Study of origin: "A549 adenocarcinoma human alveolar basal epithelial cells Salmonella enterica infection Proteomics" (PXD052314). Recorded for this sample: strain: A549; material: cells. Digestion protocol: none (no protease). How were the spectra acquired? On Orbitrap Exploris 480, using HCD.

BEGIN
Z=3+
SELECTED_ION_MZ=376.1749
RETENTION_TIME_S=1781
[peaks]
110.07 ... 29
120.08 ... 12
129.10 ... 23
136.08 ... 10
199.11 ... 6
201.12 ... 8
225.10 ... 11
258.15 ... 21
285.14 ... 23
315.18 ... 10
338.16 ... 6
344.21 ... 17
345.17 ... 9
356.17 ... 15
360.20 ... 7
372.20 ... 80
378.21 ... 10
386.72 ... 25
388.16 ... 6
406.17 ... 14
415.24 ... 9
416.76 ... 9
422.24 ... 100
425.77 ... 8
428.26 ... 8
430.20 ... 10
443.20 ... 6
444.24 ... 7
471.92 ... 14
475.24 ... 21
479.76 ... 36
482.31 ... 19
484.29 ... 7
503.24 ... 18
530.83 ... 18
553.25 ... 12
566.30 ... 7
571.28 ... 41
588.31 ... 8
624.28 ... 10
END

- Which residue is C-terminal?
  Y, that is, tyrosine.

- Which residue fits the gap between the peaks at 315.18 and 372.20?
  The spacing comes out at 57.02. That corresponds to glycine (G), residue mass 57.02.

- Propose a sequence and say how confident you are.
  RTGGMAFHSY
Estimated confidence: very high

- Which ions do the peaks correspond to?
  372.20 = b4, 110.07 = immonium H, 475.24 = a5, 503.24 = b5, 344.21 = a4, 356.17 = internal AFH, 406.17 = y3, 120.08 = immonium F, 553.25 = y4, 624.28 = y5, 315.18 = b3, 136.08 = immonium Y, 443.20 = internal AFHS, 388.16 = y3-18